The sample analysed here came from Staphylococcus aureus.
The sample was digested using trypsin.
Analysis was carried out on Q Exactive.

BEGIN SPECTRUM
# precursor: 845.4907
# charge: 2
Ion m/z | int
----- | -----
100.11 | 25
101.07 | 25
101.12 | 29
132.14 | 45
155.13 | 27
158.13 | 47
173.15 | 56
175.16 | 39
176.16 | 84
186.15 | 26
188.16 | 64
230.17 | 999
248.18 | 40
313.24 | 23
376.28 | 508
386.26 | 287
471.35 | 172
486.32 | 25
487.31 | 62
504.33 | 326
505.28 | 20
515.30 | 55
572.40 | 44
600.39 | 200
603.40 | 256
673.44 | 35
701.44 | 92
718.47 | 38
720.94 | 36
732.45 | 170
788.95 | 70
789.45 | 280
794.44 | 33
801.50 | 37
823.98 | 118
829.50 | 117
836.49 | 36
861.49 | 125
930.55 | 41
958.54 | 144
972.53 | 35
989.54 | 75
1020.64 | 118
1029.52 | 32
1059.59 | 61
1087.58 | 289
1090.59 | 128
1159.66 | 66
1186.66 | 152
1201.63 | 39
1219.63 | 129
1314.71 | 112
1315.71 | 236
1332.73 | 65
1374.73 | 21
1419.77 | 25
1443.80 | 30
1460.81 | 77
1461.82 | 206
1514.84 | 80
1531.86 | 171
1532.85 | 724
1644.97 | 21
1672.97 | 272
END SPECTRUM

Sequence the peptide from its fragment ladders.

The precursor at m/z 845.4907 with charge 2+ has a neutral mass of 1688.967 Da.

In the y series, reading runs from the C-terminus and begins at water plus a proton (19.018):
y1 376.28: +357.26 = K(+229.16)
y2 504.33: +128.05 = Q
y3 603.40: +99.07 = V
y4 732.45: +129.05 = E
y5 861.49: +129.04 = E
y6 989.54: +128.05 = Q
y7 1090.59: +101.05 = T
y8 1219.63: +129.04 = E
Remaining mass between the last y ion and MH+: 470.34 = a mass that would fit K(+229.16) + L/I

Here is the b series, read from the N-terminus and starting from a proton (1.007):
b2 471.35: +470.34 = a mass that would fit K(+229.16) + L/I
b3 600.39: +129.04 = E
b4 701.44: +101.05 = T
b5 829.50: +128.06 = Q
b6 958.54: +129.04 = E
b7 1087.58: +129.04 = E
b8 1186.66: +99.08 = V
b9 1314.71: +128.05 = Q
Delta mass, final b ion to full peptide (MH+ minus water): 357.25 = K(+229.16)

These steps get as far as (470.34 Da)ETQEEVQK[TMT6plex], leaving the gaps open.

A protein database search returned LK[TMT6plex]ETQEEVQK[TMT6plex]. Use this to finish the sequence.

LK[TMT6plex] weighs 470.342, for the gap of 470.34.
Peptide mass: 1688.971 Da (calculated).

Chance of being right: 99%
Matched peaks:
m/z 101.07: imm(Q)
m/z 230.17: intact tag
m/z 376.28: y1+
m/z 471.35: b2+
m/z 486.32: y2-H2O+
m/z 487.31: y2-NH3+
m/z 504.33: y2+
m/z 572.40: a3+
m/z 600.39: b3+
m/z 603.40: y3+
m/z 673.44: a4+
m/z 701.44: b4+
m/z 732.45: y4+
m/z 788.95: y9++
m/z 801.50: a5+
m/z 829.50: b5+
m/z 836.49: prec-H2O++
m/z 861.49: y5+
m/z 930.55: a6+
m/z 958.54: b6+
m/z 972.53: y6-NH3+
m/z 989.54: y6+
m/z 1059.59: a7+
m/z 1087.58: b7+
m/z 1090.59: y7+
m/z 1186.66: b8+
m/z 1201.63: y8-H2O+
m/z 1219.63: y8+
m/z 1314.71: b9+